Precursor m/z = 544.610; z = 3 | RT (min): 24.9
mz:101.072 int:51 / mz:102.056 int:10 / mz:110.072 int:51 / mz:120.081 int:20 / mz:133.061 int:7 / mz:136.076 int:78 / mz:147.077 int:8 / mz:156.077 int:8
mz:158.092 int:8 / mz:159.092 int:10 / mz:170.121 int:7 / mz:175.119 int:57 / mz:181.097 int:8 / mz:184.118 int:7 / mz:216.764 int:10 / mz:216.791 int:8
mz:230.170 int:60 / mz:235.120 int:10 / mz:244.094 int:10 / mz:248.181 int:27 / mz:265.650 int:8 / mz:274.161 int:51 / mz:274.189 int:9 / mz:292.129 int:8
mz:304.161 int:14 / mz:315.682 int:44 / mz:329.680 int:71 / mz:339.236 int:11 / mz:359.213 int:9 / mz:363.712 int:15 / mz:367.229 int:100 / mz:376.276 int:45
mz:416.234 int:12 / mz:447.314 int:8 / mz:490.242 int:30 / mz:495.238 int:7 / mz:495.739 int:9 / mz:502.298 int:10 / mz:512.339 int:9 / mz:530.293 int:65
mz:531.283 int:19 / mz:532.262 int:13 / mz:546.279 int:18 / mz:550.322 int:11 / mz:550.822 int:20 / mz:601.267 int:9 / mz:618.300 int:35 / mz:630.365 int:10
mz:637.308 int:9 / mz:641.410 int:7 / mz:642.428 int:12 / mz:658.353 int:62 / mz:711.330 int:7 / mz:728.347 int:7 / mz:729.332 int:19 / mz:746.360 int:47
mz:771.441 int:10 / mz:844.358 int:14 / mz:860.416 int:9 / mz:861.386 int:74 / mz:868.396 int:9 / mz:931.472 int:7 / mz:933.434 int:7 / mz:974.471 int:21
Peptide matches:
1. [TMT6plex]-HYQIN[Deamidated]QQWER 99%
Modifications: a TMT 6/10/11-plex tag on the N-terminus and deamidation on N5 | Chemical formula: C70[13C]4H107N20[15N]O21 | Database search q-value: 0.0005 | Species: Rattus norvegicus
Fragment matches:
101.072: immonium Q
102.056: immonium E
110.072: immonium H
136.076: immonium Y
158.092: y1-NH3
159.092: immonium W
175.119: y1
184.118: b1^2
230.170: whole tag
244.094: int. N[Deamidated]Q
265.650: b2^2
292.129: int. YQ
304.161: y2
329.680: b3^2
339.236: a1
367.229: b1
490.242: y3
502.298: a2
530.293: b2
618.300: y4
658.353: b3
728.347: y5-H2O
729.332: y5-NH3
746.360: y5
771.441: b4
844.358: y6-NH3
861.386: y6
974.471: y7

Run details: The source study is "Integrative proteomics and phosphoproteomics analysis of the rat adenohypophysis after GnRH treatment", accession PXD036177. This sample is of Rattus norvegicus origin. Sample details: material: adenohypophysis; multiplexed conditions: negative control and GnRH (gonadorelin) treated. Digested with trypsin. Instrument: Q Exactive HF, HCD.